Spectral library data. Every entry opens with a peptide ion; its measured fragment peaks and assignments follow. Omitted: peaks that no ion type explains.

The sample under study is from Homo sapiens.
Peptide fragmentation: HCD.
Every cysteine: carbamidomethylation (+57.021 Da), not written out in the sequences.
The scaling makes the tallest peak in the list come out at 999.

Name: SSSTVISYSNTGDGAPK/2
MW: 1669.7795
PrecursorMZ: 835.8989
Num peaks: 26
147.1124 43 y1
175.0711 84 b2
201.1228 34 internal TV
226.1548 31 y2-H2O
244.0929 42 b3-H2O
244.1651 244 y2
270.1445 95 internal STV-H2O
288.1543 32 internal STV
345.1400 373 b4-H2O
363.1502 70 b4
372.2242 193 y4
434.2233 101 a5
444.2099 379 b5-H2O
462.2166 157 b5
544.2728 75 y6
575.3047 33 b6
645.3213 72 y7
759.3671 71 y8
846.3916 347 y9
1009.4505 311 y10
1096.4927 999 y11
1184.5477 43 b12
1191.5724 33 y12-H2O
1192.5562 40 y12-NH3
1209.5765 839 y12
1308.6493 85 y13
Reliability: firm, 99%

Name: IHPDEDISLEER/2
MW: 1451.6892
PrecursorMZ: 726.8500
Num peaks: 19
110.0717 160 Imm-H
175.1193 77 y1
213.0877 24 internal PD
223.1556 161 a2
243.1331 41 internal LE
245.0767 41 internal DE
251.1505 619 b2
304.1623 68 y2
457.1566 43 internal PDED
601.7807 58 y10^2+
633.3134 116 y5
661.3048 72 y11-H2O^2+
670.3090 67 y11^2+
717.8515 35 p-H2O^2+
746.4053 85 y6
861.4388 40 y7
990.4706 83 y8
1105.4989 60 y9
1202.5548 999 y10
Reliability: good, 90%

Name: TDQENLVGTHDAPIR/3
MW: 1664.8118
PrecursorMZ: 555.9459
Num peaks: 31
110.0717 115 Imm-H
175.1192 198 y1
189.0871 320 a2
200.1396 134 internal NL-CO
217.0822 366 b2
228.1344 211 internal NL
244.0930 246 internal DQ
258.1066 107 internal QE
327.1303 89 b3-H2O
345.1405 106 b3
354.6929 274 y6^2+
357.1770 139 internal ENL
385.2567 237 y3
405.2207 82 y7^2+
433.7277 620 y8^2+
456.2935 592 y4
483.2622 497 y9^2+
539.8043 204 y10^2+
571.3204 393 y5
596.8264 304 y11^2+
652.3400 159 y12-H2O^2+
652.8416 160 y12-H2O^2+ isotope
661.3477 274 y12^2+
708.3738 313 y6
716.3743 156 y13-H2O^2+
716.8653 361 y13-NH3^2+
725.3755 114 y13^2+
809.4288 145 y7
849.4245 150 y8-NH3
866.4479 999 y8
965.5164 407 y9
Reliability: firm, 99%

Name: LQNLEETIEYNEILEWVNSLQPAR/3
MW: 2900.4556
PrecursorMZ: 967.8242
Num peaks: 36
159.0918 226 Imm-W
175.1191 118 y1
242.1494 100 b2
243.1333 50 internal LE
244.0925 40 internal NE
278.1133 46 internal YN
326.1803 38 y3-NH3
343.2083 999 y3
356.1944 104 b3
357.1794 34 internal NLE
407.1554 90 internal EYN
429.2102 38 internal LEW
441.2838 31 a4
453.2563 46 y4-H2O
469.2768 87 b4
471.2699 271 y4
536.2018 35 internal EYNE
584.3533 43 y5
598.3211 50 b5
671.3810 134 y6
727.3637 32 b6
768.4014 110 y7-NH3
785.4262 497 y7
811.3936 36 b7-NH3
828.4101 46 b7
884.4958 429 y8
923.4845 84 b8-H2O
941.4958 77 b8
1052.5215 42 b9-H2O
1070.5631 336 y9
1199.6168 228 y10
1200.6135 265 y10 isotope
1312.6969 209 y11
1476.6816 122 b12
1477.6824 154 b12 isotope
1831.9060 34 b15
Reliability: firm, 99%